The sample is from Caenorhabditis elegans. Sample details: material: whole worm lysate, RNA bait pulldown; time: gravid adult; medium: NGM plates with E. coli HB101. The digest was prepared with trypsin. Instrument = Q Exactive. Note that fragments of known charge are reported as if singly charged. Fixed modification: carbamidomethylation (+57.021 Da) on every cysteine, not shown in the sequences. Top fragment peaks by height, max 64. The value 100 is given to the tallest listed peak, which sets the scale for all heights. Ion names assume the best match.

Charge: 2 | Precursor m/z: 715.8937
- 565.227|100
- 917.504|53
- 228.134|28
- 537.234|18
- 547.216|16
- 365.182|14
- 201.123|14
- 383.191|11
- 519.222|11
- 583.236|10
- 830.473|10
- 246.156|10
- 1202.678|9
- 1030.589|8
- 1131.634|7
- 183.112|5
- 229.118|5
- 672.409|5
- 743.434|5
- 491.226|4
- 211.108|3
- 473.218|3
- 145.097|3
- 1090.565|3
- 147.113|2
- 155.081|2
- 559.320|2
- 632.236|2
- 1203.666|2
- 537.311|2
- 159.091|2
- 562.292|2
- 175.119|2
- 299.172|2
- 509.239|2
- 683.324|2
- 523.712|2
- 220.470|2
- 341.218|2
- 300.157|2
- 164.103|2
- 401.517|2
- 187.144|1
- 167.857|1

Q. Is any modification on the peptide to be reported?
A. No, none to report.

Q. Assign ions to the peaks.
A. y1 +R at 175.119; y2 +A at 246.156; y5 +IAE at 559.320; y6 +I at 672.409; y7 +A at 743.434; y8 +S at 830.473; y9 +S at 917.504; y10 +I at 1030.589; y11 +T at 1131.634; y12 +A at 1202.678; b2 +EV at 229.118; b3 +A at 300.157; b2-18 at 211.108; b4-18 at 383.191; a2 at 201.123

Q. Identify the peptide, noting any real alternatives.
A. EVATISSAIIAEAR
P(correct): 99%

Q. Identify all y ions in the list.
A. y1, y2, y5, y6, y7, y8, y9, y10, y11 and y12.